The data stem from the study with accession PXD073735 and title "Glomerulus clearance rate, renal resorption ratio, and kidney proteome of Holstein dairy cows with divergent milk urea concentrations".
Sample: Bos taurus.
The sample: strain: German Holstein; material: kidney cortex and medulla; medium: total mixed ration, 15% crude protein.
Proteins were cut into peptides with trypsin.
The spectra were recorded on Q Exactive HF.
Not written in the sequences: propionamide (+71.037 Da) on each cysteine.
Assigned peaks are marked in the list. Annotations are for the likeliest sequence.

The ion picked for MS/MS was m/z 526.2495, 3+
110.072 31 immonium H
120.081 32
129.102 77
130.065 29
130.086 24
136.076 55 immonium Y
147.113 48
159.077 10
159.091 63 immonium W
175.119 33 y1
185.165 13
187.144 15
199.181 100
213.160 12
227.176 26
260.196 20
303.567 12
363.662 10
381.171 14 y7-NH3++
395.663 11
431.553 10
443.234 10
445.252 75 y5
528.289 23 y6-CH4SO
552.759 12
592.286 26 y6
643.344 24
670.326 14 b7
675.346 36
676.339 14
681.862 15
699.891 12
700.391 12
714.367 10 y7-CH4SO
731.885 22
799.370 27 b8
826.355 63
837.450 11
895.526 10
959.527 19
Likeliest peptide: GYHGALAEWM[+15.9949]GAAAR
Estimated confidence: fairly high
Modified residues: oxidation on M10
Chemical formula: C69H101N21O20S
Theoretical neutral mass: 1575.7252 Da
Share of listed intensity explained: 34%
Cleavages seen: 5 of 14
Species: Bos taurus
Precursor neutral mass: 1575.727 Da
Order taken from the database: G1-A7, G11-A14